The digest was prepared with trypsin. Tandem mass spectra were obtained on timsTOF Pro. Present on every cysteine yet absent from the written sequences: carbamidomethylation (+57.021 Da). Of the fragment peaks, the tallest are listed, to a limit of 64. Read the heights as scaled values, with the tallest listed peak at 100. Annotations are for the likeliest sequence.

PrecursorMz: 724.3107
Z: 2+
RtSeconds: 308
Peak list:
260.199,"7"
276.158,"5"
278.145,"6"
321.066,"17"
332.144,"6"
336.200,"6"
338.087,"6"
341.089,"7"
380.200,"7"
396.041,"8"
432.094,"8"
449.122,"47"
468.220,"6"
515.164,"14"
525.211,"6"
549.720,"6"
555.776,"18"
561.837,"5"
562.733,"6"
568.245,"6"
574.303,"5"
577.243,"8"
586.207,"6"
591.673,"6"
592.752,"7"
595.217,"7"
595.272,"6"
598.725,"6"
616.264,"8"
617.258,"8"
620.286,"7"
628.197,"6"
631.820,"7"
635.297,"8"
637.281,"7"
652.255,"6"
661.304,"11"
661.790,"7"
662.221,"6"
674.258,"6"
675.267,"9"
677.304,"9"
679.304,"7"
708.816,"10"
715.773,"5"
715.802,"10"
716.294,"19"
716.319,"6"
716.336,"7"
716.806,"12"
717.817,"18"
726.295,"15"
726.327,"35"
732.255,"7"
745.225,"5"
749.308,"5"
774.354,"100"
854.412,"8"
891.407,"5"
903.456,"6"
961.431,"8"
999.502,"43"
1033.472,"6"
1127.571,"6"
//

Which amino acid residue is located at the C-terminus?
Residue: lysine (K).

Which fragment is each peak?
y2 260.199 | b2 321.066 | b3-NH3 432.094 | b3 449.122 | y9-NH3^2 555.776 | b9-NH3^2 586.207 | b5 674.258 | y5 677.304 | precursor-NH3^2 715.802 | y6 774.354 | y8 999.502 | y9 1127.571

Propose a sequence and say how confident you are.
CCQPKPPCCIK
Match confidence: 0.98

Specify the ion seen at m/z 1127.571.
m/z: 1127.571 | Ion: y9 | Description: the last 9 residues (QPKPPCCIK), charge 1+

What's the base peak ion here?
m/z: 774.354 | Ion: y6 | Description: the last 6 residues (PPCCIK), charge 1+